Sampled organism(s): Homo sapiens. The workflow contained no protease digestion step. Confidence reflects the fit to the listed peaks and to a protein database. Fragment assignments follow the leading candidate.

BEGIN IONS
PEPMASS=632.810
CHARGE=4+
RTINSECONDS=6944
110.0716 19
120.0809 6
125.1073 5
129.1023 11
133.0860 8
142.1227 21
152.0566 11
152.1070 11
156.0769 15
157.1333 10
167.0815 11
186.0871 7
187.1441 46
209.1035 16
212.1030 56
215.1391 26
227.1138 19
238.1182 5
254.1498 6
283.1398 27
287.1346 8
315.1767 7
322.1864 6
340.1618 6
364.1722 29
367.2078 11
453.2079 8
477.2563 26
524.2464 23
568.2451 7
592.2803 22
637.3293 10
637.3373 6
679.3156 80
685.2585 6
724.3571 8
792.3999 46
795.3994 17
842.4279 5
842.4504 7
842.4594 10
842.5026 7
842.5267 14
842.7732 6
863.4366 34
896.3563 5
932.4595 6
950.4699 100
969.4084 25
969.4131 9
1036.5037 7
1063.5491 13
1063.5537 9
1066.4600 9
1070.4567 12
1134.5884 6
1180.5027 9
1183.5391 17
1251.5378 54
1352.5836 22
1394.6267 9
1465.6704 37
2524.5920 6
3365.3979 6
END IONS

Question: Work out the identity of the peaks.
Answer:
immonium H: 110.0716
y1: 156.0769
internal NA: 186.0871
a2: 187.1441
y2-H2O: 209.1035
internal PN: 212.1030
b2: 215.1391
y2: 227.1138
internal PNA: 283.1398
internal TNA: 287.1346
internal LHA: 322.1864
y6 2+: 340.1618
y3: 364.1722
internal SDLH: 453.2079
y4: 477.2563
y5: 592.2803
y6: 679.3156
y7: 792.3999
y8: 863.4366
y9-H2O: 932.4595
y9: 950.4699
b10: 1036.5037
y10: 1063.5537
y11: 1134.5884
b11: 1183.5391
b13: 1394.6267
b14: 1465.6704

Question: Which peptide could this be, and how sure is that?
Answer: LTNAVAHVDDM[+15.9949]PNALSALSDLHAH
Assignment confidence: 0.99